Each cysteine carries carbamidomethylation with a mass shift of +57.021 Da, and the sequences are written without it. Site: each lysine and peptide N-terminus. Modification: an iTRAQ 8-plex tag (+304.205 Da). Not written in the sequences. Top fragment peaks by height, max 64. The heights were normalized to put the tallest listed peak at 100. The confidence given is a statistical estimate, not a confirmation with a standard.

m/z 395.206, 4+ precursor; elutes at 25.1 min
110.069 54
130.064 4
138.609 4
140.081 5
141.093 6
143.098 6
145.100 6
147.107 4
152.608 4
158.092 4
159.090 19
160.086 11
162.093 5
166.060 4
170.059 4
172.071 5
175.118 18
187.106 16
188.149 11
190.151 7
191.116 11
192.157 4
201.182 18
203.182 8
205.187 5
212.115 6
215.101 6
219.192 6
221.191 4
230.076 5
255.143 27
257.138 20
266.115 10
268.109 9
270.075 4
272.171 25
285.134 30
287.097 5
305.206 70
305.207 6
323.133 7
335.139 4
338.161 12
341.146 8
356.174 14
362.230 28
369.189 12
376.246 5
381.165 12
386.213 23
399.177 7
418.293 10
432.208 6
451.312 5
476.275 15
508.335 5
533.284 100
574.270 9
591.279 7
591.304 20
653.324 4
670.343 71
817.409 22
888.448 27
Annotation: y1 +R 175.12, y2 +P 272.17, y3 +N 386.21, y4 +F 533.28, y5 +H 670.34, y6 +F 817.41, y7 +A 888.45, b1 +G 362.23, b2 +N 476.28, b3 +D 591.30, y1-NH3 158.09, y2-NH3 255.14, y3-NH3 369.19, y5-NH3 653.32, b3-NH3 574.27, DV-CO internal 187.11, DV internal 215.10, ND internal 230.08, FH-CO internal 257.14, FH internal 285.13, AFH internal 356.17, HFN internal 399.18, imm H 110.07
Top candidate: GNDVAFHFNPR, 0.99
Matched intensity: 61%

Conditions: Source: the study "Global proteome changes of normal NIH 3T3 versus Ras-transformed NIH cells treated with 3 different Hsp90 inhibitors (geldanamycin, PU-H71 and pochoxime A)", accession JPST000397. Taxon: Mus musculus. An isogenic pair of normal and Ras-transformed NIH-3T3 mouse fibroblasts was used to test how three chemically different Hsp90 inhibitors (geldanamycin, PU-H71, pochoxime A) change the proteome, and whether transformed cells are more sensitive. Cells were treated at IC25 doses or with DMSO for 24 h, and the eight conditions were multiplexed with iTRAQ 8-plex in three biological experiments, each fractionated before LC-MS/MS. The sample: material: cultured fibroblast cells; time: 24 h treatment; medium: DMEM with 10% fetal bovine serum; mixed in run: normal NIH-3T3 and Ras-transformed NIH-3T3 cells treated with vehicle (DMSO), geldanamycin, PU-H71 or pochoxime A. The enzyme used for digestion was trypsin. Mass spectrometer used: TripleTOF 5600.